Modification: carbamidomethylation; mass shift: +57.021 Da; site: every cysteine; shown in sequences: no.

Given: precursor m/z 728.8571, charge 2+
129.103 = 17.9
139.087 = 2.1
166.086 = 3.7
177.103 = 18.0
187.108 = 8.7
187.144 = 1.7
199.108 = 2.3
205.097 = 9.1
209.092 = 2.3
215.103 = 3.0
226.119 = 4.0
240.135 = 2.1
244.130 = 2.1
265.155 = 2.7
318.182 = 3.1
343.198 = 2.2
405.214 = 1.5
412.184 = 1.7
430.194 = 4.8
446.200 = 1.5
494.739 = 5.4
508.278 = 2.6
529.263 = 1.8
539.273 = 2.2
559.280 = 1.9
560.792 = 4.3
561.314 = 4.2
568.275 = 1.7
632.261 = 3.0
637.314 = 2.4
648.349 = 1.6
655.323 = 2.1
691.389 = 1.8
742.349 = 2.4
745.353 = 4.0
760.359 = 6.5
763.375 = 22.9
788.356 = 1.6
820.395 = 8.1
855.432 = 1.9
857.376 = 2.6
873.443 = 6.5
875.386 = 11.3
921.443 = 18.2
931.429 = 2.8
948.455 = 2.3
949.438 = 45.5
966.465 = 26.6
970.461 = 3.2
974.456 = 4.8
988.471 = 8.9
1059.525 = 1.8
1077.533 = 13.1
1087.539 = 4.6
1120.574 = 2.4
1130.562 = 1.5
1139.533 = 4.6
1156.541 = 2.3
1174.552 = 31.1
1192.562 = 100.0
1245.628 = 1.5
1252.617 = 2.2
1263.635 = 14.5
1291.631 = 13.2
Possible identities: {"GFISRSDGEKDVF": "confident"}
Calculated mass: 1455.6994 Da; Share of listed intensity explained: 70%; Backbone bonds with an ion: 11 of 12; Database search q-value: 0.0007; Protein match: CSD domain-containing protein (cey-3, P91398)
Fragment ions:
y_1	166.09
a_2	177.10
int(DV-CO)	187.11
b_2	205.10
int(DV)	215.10
int(KD)	244.13
y_2	265.16
b_3	318.18
int(KDV)	343.20
b_4	405.21
int(DGEK)	430.19
int(SRSD)	446.20
y_4	508.28
b_10++	539.27
b_5	561.31
y_5	637.31
b_6	648.35
b_7	763.38
b_8	820.40
a_9	921.44
b_9-H2O	931.43
b_9	949.44
b_10-H2O	1059.53
b_10	1077.53
y_10	1139.53
b_11-H2O	1174.55
b_11	1192.56
y_11	1252.62
a_12	1263.64
b_12	1291.63

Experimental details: The sample was taken from Caenorhabditis elegans. Sample conditions: strain: syp-4::ha(ie29); gfp::cosa-1(meIs8); genotype: HA-tagged SYP-4, GFP-tagged COSA-1; material: meiotic nuclei from germline; time: young adult (48 hours after L1); medium: peptone-enriched nematode growth medium with E. coli OP50; treatment: bait: anti-HA antibody (SYP-4::HA); extract: anti-HA immunoprecipitation, in-gel digestion. Cleavage enzyme: chymotrypsin.